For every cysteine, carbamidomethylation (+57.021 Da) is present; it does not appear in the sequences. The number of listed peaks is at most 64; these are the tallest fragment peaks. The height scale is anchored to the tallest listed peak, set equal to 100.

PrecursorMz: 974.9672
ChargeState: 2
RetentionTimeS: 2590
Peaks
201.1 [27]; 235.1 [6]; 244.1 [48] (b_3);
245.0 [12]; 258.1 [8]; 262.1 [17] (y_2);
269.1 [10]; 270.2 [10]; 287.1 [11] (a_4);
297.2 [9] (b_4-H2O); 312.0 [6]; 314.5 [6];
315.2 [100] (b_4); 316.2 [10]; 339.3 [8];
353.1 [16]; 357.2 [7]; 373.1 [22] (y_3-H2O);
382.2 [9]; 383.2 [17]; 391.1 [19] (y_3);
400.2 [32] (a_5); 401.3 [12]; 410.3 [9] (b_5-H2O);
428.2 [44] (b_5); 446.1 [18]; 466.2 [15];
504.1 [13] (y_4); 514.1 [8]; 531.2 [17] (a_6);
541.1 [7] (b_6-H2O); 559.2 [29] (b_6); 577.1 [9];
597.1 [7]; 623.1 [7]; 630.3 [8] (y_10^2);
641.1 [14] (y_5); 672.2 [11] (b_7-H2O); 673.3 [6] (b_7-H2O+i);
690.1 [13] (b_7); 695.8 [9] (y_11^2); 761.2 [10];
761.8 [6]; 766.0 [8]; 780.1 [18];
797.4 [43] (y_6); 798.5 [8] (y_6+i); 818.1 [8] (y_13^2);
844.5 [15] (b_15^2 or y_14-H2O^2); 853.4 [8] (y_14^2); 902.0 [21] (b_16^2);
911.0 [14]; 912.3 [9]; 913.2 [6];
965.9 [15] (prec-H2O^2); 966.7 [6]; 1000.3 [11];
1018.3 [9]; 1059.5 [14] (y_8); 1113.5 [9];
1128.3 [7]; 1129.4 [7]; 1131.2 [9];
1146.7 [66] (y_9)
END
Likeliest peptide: GGEAIMMLSFDRHLEDK (prob. 99%)
Mods: none
Monoisotopic mass: 1947.9183 Da
Matched intensity: 64%
Cleavages seen: 13 of 16

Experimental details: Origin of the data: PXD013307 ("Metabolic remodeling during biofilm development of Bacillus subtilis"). Biological source: Bacillus subtilis subsp. subtilis NCIB 3610 = ATCC 6051 = DSM 10. The sample: strain: NCIB 3610; material: pellicle biofilm cells; time: 28 h. Peptides were generated by digestion with trypsin. The fragmentation method was HCD. Fragment m/z values are accurate only to about 0.5.